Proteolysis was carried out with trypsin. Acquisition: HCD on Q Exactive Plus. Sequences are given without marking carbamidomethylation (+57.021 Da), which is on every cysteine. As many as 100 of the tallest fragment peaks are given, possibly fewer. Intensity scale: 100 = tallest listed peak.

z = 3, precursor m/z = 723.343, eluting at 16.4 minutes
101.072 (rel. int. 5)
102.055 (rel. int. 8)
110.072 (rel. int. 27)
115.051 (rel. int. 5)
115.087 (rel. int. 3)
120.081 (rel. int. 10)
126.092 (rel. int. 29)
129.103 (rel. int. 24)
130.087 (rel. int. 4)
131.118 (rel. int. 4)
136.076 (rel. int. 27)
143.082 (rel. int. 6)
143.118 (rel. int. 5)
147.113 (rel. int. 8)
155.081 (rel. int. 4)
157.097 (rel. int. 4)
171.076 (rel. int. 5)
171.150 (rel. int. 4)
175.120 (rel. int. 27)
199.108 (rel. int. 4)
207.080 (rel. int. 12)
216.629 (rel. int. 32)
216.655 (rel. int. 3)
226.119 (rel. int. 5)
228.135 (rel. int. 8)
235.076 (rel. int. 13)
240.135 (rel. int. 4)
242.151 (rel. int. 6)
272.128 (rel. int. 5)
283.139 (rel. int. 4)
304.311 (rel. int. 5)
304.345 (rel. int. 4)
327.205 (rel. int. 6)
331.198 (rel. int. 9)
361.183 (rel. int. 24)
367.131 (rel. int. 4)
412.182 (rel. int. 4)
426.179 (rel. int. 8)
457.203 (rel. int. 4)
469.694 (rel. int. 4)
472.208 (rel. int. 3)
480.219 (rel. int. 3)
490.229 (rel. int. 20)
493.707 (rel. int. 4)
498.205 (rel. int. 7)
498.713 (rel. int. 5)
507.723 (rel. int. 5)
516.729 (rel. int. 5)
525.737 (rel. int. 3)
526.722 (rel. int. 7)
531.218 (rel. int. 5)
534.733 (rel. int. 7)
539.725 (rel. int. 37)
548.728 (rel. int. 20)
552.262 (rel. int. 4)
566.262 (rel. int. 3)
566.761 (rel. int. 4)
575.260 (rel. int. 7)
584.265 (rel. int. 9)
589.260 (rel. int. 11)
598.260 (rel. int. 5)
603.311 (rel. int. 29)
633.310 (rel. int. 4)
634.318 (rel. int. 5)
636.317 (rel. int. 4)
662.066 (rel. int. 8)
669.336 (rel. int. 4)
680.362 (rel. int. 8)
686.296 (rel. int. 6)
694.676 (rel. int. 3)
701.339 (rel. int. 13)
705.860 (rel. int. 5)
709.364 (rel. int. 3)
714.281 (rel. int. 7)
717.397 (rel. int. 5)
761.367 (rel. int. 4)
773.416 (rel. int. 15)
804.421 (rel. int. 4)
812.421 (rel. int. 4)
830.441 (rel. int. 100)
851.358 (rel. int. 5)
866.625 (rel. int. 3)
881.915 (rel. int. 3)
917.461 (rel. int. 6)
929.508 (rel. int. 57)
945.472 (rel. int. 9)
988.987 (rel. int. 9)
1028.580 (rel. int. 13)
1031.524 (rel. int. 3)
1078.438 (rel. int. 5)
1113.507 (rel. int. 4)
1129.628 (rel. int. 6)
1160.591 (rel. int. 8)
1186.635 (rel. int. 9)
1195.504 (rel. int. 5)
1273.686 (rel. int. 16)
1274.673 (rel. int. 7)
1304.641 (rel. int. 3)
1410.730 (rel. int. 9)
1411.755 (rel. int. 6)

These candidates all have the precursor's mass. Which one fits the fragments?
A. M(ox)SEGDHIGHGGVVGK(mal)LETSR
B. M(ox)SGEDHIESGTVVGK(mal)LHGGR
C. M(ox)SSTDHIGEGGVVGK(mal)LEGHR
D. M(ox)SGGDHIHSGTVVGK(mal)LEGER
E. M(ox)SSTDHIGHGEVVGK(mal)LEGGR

The peptide is M(ox)SGGDHIHSGTVVGK(mal)LEGER (D). Totals of matched b and y ions: 2 for A, 2 for B, 2 for C, 13 for D and 4 for E.

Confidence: secure
Ion assignments: 539.725: b11-H2O++, 603.311: y5, 110.072: imm H, 175.120: y1, 361.183: y3, 490.229: y4, 548.728: b11++, 235.076: b2, 207.080: a2, 589.260: b12-H2O++, 426.179: b8++, 102.055: imm E, 714.281: b7, 498.205: b10++, 686.296: a7, 171.076: b2-CH4SO, 598.260: b12++, 851.358: b8, 498.713: b10++ iso1, 1195.504: b12, 1078.438: b11-H2O, 469.694: b9++, 367.131: int GGDH, 472.208: y4-H2O